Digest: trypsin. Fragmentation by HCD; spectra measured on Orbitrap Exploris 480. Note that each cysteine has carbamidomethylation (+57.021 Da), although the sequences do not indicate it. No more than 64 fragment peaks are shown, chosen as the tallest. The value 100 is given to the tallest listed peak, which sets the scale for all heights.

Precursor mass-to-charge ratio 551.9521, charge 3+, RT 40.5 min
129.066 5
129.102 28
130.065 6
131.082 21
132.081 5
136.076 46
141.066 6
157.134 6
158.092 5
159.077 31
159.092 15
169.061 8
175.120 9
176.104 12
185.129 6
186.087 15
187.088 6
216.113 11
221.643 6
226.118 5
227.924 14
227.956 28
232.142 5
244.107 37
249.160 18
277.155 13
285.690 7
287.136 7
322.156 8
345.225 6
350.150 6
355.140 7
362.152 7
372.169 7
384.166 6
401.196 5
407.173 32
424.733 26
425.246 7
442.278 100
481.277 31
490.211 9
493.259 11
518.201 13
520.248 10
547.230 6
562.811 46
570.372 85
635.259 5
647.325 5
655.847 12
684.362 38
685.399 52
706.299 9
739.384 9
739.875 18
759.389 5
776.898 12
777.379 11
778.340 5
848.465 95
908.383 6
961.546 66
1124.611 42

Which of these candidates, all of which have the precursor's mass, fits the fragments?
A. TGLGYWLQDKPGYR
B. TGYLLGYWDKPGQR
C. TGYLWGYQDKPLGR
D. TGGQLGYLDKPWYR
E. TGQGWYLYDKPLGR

E
Ion types: b and y; matched: 3 for A, 3 for B, 10 for C, 4 for D and 19 for E.

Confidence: 0.99
Explained peaks: y(4) = 442.278 | y(7) = 848.465 | y(5) = 570.372 | y(8) = 961.546 | y(6) = 685.399 | Imm-Y = 136.076 | y(9) 2+ = 562.811 | y(9) = 1124.611 | y(11) 2+ = 684.362 | int GW = 244.107 | int GWY = 407.173 | b(2) = 159.077 | y(8) 2+ = 481.277 | y(7) 2+ = 424.733 | a(2) = 131.082 | int YL-CO = 249.160 | y(12)-NH3 2+ = 739.875 | Imm-W = 159.092 | int GQ = 186.087 | int YL = 277.155 | y(10) 2+ = 655.847 | y(13) 2+ = 776.898 | int GW-CO = 216.113 | y(1) = 175.120 | y(12)-H2O 2+ = 739.384 | int WY-CO = 322.156 | b(3) = 287.136 | int QGW = 372.169 | y(5) 2+ = 285.690 | b(2)-H2O = 141.066 | y(3) = 345.225 | y(4) 2+ = 221.643 | int WY = 350.150 | y(2) = 232.142 | y(1)-NH3 = 158.092